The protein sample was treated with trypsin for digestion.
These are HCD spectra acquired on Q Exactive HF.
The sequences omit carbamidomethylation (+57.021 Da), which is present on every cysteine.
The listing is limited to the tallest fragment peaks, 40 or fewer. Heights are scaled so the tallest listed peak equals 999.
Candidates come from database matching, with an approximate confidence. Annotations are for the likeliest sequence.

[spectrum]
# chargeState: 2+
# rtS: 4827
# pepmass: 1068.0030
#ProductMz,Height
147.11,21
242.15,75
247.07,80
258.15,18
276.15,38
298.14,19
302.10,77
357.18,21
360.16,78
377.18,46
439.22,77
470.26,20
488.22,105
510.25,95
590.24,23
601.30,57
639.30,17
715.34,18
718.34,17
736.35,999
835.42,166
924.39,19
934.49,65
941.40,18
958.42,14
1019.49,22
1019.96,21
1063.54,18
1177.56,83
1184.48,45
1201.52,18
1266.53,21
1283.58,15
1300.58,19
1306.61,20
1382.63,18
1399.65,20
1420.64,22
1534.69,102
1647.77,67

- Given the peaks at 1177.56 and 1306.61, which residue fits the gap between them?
  The distance between the peaks is 129.05, which fits the residue mass of glutamate (E), 129.04.

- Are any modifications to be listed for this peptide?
  None to report.

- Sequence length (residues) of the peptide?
  Length: 18 residues.

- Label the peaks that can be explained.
  147.11 [y1], 242.15 [LQ internal], 247.07 [b2], 258.15 [y2-H2O], 276.15 [y2], 298.14 [PEA internal], 357.18 [DLQ internal], 360.16 [b3], 439.22 [y3], 470.26 [DLQL internal], 488.22 [b4], 510.25 [y4], 590.24 [PEAYE internal], 601.30 [b5], 639.30 [y5], 715.34 [b6], 718.34 [y6-H2O], 736.35 [y6], 835.42 [y7], 934.49 [y8], 941.40 [b8-NH3], 958.42 [b8], 1063.54 [y9], 1177.56 [y10], 1184.48 [b10-NH3], 1201.52 [b10], 1300.58 [b11], 1306.61 [y11], 1382.63 [b12-NH3], 1399.65 [b12], 1420.64 [y12], 1534.69 [y13], 1647.77 [y14]

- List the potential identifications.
  MDLQLNNENEVVPEAYEK
Probability: 0.99

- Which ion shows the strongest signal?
  The annotation at m/z 736.35 is y6, which stands for the last 6 residues (PEAYEK), charge 1+.

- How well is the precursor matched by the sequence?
  Taking 1068.0017 as the calculated m/z, the error equals +1.2 ppm.

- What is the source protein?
  Glucose-6-phosphate 1-dehydrogenase (zwf, A0A3S6QX85, Liquorilactobacillus hordei), residues 398 to 415.